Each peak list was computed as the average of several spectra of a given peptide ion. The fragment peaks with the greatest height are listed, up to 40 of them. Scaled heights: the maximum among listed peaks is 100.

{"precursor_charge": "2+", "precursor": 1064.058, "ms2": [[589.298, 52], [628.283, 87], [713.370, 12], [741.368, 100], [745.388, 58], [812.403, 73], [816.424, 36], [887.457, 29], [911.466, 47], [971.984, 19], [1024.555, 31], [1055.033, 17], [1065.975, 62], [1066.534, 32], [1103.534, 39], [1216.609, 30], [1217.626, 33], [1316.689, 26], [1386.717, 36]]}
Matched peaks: 589.298 (y4) | 628.283 (b7) | 713.370 (a8) | 741.368 (b8) | 745.388 (y6) | 812.403 (b9) | 816.424 (y7) | 887.457 (y8) | 911.466 (b10) | 971.984 (y19 2+) | 1024.555 (b11) | 1055.033 (prec-H2O 2+) | 1103.534 (y10) | 1216.609 (y11) | 1217.626 (y11 isotope) | 1386.717 (y13)
Shortlist:
- AIEGEGAIAVLDTAAGVWLDR (confidence 99%)
Modified residues: none
Formula: C94H151N25O31
Calculated monoisotopic mass: 2126.1008 Da
Intensity explained: 85%
Order not fixed by the main ion series: A1-I2, E3-A7, D12-T13, G16-V17, W18-R21

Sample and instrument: Taxon: Zea mays. Tandem mass spectra were obtained by CID.